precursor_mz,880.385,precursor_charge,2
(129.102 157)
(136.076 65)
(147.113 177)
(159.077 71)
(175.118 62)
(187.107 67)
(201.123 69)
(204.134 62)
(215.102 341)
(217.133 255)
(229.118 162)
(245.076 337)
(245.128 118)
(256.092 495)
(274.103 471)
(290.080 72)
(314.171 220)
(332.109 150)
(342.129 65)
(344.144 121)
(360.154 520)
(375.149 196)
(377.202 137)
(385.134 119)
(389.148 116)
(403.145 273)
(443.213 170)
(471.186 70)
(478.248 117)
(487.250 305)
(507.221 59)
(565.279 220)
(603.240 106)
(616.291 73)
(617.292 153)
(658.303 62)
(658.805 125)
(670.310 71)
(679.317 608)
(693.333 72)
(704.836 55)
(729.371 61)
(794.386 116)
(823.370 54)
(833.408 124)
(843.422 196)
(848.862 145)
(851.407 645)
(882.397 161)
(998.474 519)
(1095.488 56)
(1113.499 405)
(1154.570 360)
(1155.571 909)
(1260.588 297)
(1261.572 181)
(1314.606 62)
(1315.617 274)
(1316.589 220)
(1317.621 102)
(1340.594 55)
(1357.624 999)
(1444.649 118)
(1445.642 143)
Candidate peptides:
1. ASDEPFDFGTQSTTEK, probability 99%
Mods: none; Share of listed intensity explained: 56%; Protein: Atypical kinase COQ8A, mitochondrial (COQ8A, Q8NI60); Location: 571-586; Taxon: Homo sapiens; Precursor neutral mass: 1758.755 Da; Residues the ladder does not order: A1-S2, P5-F6, T14-E15
Identified fragments:
y1-H2O	129.102
y1	147.113
b2	159.077
int(PF-CO)	217.133
int(DE)	245.076
int(PF)	245.128
b3-H2O	256.092
b3	274.103
int(SDE)	332.109
int(DEP)	342.129
int(PFD)	360.154
a4	375.149
y3	377.202
b4-H2O	385.134
b4	403.145
y4	478.248
int(PFDF)	507.221
y5	565.279
y12-H2O^2	670.310
y12^2	679.317
y6	693.333
y7	794.386
y8	851.407
y9	998.474
y10-H2O	1095.488
y10	1113.499
y12-NH3	1340.594
y12	1357.624

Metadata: The sample under study is from Homo sapiens. Sample details: strain: K562; treatment: none (nuclear proteome); extract: nuclear extract, FASP digest; method: label-free, SAX fractionation; fraction: SAX pH 3. For these spectra the fragmentation method was HCD.